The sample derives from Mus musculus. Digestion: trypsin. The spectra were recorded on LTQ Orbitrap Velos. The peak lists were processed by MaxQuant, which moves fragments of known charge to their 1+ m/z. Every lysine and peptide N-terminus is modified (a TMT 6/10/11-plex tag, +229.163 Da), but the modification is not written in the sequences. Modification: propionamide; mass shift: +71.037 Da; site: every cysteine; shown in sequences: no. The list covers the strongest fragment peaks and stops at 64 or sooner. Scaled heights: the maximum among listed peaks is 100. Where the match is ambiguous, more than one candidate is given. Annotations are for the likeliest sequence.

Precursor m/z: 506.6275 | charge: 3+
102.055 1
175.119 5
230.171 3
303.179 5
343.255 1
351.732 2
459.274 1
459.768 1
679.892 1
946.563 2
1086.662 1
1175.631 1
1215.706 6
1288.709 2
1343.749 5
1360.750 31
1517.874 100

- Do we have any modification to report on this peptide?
  Nope.

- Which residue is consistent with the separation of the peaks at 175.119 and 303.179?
  For a gap of 128.060, the match is glutamine (Q), with residue mass 128.059.

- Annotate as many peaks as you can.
  y1 +R: 175.119
y2 +Q: 303.179
y5++ +QKE: 459.274
y7 +EE: 1175.631
b1 +I: 343.255
b5: 1086.662
b6 +E: 1215.706
b7 +Q: 1343.749
parent: 1517.874
immonium E: 102.055
tag ion: 230.171

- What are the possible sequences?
  #1 IEEQKEQR | near certain, 99%

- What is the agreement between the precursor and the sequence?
  m/z calculated: 506.6278. Resulting error: -0.5 ppm.

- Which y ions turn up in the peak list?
  y1, y2, y5 and y7.